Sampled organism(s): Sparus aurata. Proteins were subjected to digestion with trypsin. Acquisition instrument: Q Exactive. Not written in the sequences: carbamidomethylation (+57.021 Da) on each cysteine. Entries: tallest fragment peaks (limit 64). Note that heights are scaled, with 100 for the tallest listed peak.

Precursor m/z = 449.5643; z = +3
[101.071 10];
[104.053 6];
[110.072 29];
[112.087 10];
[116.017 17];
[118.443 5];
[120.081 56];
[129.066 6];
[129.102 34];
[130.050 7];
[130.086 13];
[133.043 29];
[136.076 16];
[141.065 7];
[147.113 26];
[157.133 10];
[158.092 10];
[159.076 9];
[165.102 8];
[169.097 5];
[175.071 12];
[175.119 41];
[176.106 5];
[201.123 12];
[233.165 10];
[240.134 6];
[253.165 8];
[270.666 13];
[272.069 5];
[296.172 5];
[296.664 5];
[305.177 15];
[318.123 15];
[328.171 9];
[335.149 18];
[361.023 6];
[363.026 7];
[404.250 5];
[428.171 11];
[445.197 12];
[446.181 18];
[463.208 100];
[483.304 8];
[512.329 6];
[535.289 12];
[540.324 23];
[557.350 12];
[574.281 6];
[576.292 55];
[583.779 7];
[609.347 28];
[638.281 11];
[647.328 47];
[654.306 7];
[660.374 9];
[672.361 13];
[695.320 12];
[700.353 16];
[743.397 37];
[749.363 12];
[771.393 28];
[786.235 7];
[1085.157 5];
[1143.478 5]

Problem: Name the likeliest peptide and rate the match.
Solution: IRVNGCAIQCR - high, 99%

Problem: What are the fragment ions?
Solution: 175.119 (y1); 335.149 (y2); 463.208 (y3); 576.292 (y4); 647.328 (y5); 483.304 (b4); 540.324 (b5); 270.666 (b5++); 700.353 (b6); 771.393 (b7); 158.092 (y1-NH3); 318.123 (y2-NH3); 445.197 (y3-H2O); 446.181 (y3-NH3); 253.165 (b2-NH3); 512.329 (a5); 672.361 (a6); 743.397 (a7); 101.071 (immonium Q); 112.087 (immonium R-NH3); 133.043 (immonium C(cam))

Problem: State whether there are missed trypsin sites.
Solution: Cleavage was missed after R2, for a total of 1.